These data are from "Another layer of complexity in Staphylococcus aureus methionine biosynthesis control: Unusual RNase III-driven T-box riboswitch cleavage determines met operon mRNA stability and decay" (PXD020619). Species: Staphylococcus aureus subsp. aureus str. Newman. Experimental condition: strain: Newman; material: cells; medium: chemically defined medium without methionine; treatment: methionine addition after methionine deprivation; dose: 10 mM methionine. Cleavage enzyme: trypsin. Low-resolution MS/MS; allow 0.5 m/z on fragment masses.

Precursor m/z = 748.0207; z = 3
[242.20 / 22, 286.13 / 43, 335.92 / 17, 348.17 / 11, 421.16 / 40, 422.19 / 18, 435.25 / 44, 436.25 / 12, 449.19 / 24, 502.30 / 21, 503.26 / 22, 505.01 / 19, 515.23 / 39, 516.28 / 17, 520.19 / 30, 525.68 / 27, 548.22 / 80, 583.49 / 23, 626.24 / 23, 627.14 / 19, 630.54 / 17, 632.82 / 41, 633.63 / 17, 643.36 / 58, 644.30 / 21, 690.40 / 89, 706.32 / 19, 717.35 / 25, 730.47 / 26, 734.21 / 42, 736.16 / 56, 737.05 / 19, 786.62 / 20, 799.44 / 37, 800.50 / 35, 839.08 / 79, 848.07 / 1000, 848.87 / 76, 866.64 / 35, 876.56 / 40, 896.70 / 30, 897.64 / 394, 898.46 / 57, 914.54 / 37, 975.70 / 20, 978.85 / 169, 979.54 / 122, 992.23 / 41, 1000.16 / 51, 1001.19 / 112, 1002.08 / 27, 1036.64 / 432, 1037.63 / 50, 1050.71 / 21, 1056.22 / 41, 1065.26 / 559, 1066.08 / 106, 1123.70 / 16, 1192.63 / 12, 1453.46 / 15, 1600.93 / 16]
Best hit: IGDYVWEDVDK(+8.01)DGVQGTDSK(+8.01), 99%
PTMs: a heavy SILAC label on K11 and a heavy SILAC label on K20; Chemical formula: C84[13C]12H144N20[15N]4O37; Monoisotopic mass: 2241.0408 Da; Intensity explained: 73%; Bonds covered: 15 of 19; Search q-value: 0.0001; Species: Staphylococcus aureus; Observed mass: 2241.040 Da; Residues the ladder does not order: G13-V14, G16-D18, S19-K20
Annotation: y2 242.20; y5 515.23; y6 643.36; y8 799.44; y9 914.54; y10 1050.71; y10²⁺ 525.68; y11²⁺ 583.49; y12²⁺ 632.82; y13²⁺ 690.40; y15²⁺ 848.07; y16²⁺ 897.64; y17²⁺ 978.85; y18²⁺ 1036.64; y19²⁺ 1065.26; b3 286.13; b4 449.19; b5 548.22; b6 734.21; b10 1192.63; b18²⁺ 1001.19; y6-NH3 626.24; a4 421.16; y5 13C 516.28; y6 13C 644.30